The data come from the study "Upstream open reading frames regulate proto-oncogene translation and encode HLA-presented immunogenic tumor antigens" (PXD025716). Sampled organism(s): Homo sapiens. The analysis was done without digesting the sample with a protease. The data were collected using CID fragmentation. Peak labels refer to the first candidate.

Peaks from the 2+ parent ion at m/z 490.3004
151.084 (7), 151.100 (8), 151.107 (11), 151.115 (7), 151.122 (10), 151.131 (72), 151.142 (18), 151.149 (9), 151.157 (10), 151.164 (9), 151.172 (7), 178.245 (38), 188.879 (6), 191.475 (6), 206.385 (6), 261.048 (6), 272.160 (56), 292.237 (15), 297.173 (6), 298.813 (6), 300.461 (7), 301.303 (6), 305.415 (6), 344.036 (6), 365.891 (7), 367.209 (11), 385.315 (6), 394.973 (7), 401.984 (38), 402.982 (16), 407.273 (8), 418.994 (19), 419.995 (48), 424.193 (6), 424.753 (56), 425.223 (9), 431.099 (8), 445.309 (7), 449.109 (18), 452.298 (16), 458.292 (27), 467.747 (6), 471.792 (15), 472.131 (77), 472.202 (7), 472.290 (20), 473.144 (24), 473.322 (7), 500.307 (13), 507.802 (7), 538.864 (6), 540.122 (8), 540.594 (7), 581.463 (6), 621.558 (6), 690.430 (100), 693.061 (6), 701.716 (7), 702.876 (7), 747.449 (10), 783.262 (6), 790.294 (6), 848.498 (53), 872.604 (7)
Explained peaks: {"y3-H2O": 272.160, "b3": 367.209, "b8++": 424.753, "y5": 500.307, "b6": 690.430, "b7": 747.449, "b8": 848.498}
Candidate: [-17.0265]-QVRLPLGTL
Match confidence: almost certain
Chemical formula: C45H78N12O12
Theoretical neutral mass: 978.5862 Da
Error: +0.0 ppm
Protein match: mRNA cap guanine-N(7) methyltransferase (RNMT, O43148)
Residues: 448-456
Precursor neutral mass: 978.586 Da
Order not shown by the fragments: Q1-R3, P5-L6